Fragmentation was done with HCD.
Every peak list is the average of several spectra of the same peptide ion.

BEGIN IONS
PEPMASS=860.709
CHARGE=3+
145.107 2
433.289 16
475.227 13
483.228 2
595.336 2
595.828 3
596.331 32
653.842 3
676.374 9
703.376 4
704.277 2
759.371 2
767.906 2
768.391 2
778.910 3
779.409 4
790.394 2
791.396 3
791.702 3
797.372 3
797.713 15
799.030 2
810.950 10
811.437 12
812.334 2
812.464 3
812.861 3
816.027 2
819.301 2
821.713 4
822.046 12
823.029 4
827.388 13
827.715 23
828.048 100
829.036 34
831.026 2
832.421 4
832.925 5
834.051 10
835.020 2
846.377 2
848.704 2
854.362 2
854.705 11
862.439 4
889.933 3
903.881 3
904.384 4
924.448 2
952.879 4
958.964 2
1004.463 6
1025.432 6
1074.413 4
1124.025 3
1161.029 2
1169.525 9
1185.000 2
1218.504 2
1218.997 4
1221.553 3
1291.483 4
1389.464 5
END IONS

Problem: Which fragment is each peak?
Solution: {"828.048": "p-H3PO4+++", "596.331": "y10++", "433.289": "y3", "475.227": "b4", "854.705": "p-H2O+++", "676.374": "y6", "1025.432": "b18-H3PO4++", "1004.463": "y17-H3PO4++", "832.925": "y14++ isotope", "1389.464": "b11", "1291.483": "b11-H3PO4", "952.879": "b15++", "1074.413": "b18++", "862.439": "y8", "832.421": "y14++", "904.384": "b15-H3PO4++ isotope", "703.376": "y12++", "791.396": "y7", "889.933": "y15++", "653.842": "y11++", "903.881": "b15-H3PO4++", "819.301": "b7-H3PO4", "704.277": "b6-H3PO4", "846.377": "b14-H3PO4++", "767.906": "y13++", "145.107": "tag ion", "924.448": "y16-H3PO4++"}

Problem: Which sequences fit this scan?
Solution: (itraq4)-GTGDC(cam)S(ph)DEEVDGK(itraq4)ADGADAK(itraq4)A
Est. probability: 99%

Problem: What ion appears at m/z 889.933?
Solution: The ion y15++ gives the peak at m/z 889.933; it corresponds to the last 15 residues (DEEVDGKADGADAKA), charge 2+.

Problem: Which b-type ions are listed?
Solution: b4, b11, b15 and b18.

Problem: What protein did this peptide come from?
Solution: Myosin-9 (Myh9, Q8VDD5), residues 1938 to 1958.